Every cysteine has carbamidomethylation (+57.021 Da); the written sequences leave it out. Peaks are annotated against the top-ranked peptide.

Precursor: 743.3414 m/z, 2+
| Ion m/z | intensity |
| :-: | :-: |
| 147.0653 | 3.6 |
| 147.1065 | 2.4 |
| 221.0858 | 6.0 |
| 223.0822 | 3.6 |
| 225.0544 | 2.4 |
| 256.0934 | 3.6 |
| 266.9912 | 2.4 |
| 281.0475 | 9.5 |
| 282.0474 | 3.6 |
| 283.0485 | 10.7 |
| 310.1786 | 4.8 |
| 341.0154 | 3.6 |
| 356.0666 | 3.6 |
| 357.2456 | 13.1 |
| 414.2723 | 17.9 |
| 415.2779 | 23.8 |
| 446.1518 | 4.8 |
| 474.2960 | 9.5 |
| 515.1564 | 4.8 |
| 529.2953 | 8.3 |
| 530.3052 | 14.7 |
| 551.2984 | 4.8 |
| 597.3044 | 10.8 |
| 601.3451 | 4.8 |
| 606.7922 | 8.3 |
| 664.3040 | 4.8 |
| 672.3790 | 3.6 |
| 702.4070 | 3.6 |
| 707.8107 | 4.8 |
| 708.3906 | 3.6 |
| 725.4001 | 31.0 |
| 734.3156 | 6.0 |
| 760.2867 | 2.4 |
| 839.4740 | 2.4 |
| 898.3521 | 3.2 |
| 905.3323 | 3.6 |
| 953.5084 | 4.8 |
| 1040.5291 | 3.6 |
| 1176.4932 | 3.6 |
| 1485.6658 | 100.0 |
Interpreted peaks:
310.1786 y(2)+
953.5084 y(8)+
1040.5291 y(9)+
606.7922 y(11)++
664.3040 y(12)++
707.8107 y(13)++
446.1518 b(5)+
905.3323 b(9)+
1176.4932 b(12)+
256.0934 b(3)-H2O+
1485.6658 p+
Sequence: ASDGDSDEKTVAYK
Certainty: probable
Alternatives: n/a
PTMs: none; Theoretical neutral mass: 1484.6631 Da; Error: +3.5 ppm; Bond coverage: 7 of 13; Measured neutral mass: 1484.668 Da; Residues the ladder does not order: G4-D5, D7-K9, T10-A12, Y13-K14

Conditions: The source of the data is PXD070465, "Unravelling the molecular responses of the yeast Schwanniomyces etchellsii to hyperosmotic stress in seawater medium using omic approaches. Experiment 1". Experimental condition: organism: Schwanniomyces etchellsii; strain: CECT 11406; material: yeast cells. Enzymatic digestion was performed using trypsin. Instrument = TripleTOF 6600+.